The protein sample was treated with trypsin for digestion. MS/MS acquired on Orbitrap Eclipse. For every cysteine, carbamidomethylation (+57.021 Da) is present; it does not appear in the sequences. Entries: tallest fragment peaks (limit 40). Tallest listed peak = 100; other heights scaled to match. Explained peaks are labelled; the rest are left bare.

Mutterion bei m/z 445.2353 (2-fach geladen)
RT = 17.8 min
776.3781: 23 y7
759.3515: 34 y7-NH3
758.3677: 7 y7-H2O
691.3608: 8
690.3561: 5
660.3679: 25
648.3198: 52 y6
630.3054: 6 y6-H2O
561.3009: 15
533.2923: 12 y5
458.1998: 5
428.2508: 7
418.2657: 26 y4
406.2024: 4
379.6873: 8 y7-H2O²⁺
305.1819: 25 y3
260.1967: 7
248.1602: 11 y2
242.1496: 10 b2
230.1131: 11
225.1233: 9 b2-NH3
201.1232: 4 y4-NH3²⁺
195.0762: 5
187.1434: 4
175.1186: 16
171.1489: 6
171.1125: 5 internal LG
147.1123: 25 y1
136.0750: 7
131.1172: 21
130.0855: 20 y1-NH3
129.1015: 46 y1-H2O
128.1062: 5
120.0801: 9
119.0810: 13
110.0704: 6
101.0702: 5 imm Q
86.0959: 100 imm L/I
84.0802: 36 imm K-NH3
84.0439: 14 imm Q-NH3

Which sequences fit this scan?
LQDDLGTK
Probability correct: 99%
Alternatives: nothing close

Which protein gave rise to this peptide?
ATP synthase protein MI25 (KIW84_054804, A0A9D4WV95, Pisum sativum), residues 139 to 146 (other genes whose proteins hold it: 1).